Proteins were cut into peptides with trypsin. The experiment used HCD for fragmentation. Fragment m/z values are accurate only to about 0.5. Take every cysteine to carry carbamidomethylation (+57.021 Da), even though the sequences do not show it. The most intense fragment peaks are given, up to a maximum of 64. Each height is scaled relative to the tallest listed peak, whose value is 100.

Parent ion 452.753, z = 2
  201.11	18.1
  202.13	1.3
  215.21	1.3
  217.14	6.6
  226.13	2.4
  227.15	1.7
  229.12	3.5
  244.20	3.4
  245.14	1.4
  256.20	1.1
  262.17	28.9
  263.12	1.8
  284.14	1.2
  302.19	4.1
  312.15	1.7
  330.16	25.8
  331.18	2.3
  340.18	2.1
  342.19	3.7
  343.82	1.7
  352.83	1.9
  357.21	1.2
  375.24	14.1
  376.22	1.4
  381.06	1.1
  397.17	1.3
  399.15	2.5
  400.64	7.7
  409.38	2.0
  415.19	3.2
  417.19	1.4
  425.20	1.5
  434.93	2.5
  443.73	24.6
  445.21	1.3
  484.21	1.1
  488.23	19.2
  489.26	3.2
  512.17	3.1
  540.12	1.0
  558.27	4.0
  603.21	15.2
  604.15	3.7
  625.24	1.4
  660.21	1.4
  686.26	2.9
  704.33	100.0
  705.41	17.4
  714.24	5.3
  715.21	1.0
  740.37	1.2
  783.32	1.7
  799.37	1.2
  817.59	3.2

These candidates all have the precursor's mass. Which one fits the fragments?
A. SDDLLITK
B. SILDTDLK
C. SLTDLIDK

Answer: C
The matched b and y ions number 2 for A, 6 for B and 12 for C.

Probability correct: 99%
Ions assigned: 201.11 [b2], 244.20 [y2-H2O], 262.17 [y2], 302.19 [b3], 375.24 [y3], 376.22 [y3 M+1], 399.15 [b4-H2O], 409.38 [y7^2+], 443.73 [prec-H2O^2+], 488.23 [y4], 489.26 [y4 M+1], 603.21 [y5], 604.15 [y5 M+1], 704.33 [y6], 705.41 [y6 M+1], 817.59 [y7]